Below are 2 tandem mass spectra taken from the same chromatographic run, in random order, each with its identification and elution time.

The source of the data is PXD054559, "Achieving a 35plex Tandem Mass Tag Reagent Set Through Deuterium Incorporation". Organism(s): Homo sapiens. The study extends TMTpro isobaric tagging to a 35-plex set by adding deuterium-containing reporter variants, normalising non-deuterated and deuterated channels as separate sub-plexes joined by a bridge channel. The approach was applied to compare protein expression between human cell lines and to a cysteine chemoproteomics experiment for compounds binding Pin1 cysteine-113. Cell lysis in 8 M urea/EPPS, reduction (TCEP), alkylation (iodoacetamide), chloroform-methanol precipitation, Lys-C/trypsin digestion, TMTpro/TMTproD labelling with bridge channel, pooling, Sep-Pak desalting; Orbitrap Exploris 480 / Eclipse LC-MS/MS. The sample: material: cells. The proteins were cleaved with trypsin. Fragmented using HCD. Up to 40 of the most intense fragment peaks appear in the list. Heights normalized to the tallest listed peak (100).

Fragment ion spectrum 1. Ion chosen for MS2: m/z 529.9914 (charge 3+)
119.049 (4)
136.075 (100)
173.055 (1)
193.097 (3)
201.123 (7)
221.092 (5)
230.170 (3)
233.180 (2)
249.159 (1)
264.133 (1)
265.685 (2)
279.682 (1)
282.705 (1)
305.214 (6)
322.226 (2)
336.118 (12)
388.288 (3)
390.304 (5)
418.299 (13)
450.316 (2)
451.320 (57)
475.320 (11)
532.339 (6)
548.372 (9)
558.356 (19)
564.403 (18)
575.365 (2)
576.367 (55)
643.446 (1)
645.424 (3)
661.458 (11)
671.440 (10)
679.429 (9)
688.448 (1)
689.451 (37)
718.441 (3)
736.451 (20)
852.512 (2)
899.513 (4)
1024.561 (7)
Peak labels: {"136.075": "Y immonium", "173.055": "int(GD)", "193.097": "int(YG-CO)", "221.092": "int(YG)", "282.705": "y2^2+", "305.214": "tag ion", "336.118": "int(YGD)", "390.304": "a1", "418.299": "b1", "451.320": "y1", "475.320": "b2", "548.372": "a3", "558.356": "b3-H2O", "564.403": "y2", "576.367": "b3", "661.458": "a4", "671.440": "b4-H2O", "679.429": "y3", "689.451": "b4", "718.441": "y4-H2O", "736.451": "y4", "852.512": "b5", "899.513": "y5", "1024.561": "b7"}
Peptide: (tmtpro)-IGTIYGDLK(tmtpro)
Confidence in the match: 0.99
Also possible: n/a
tR = 66.9 min

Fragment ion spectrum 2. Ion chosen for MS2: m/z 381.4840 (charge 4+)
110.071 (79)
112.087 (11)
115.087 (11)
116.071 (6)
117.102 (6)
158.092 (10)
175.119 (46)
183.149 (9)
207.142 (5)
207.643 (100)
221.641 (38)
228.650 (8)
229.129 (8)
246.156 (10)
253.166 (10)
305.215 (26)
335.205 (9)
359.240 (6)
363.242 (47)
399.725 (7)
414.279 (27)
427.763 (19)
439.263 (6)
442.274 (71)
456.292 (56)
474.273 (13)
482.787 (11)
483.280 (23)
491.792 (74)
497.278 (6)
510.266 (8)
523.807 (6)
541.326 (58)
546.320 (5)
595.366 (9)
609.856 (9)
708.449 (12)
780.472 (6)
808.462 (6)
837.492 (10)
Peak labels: {"110.071": "H immonium", "112.087": "R-NH3 immonium", "158.092": "y1-NH3", "175.119": "y1", "221.641": "b1^2+", "228.650": "y4^2+", "229.129": "y2-NH3", "246.156": "y2", "305.215": "tag ion", "335.205": "b3^2+", "359.240": "y3", "363.242": "y6^2+", "399.725": "b4^2+", "414.279": "a1", "427.763": "y7^2+", "439.263": "y4-NH3", "442.274": "b1", "456.292": "y4", "482.787": "y8-H2O^2+", "483.280": "y8-NH3^2+", "491.792": "y8^2+", "541.326": "y9^2+", "595.366": "y5-NH3", "708.449": "y6-NH3", "837.492": "y7-NH3"}
Peptide: (tmtpro)-HVQELRPIAR
Confidence in the match: 0.99
Also possible: n/a
tR = 17.8 min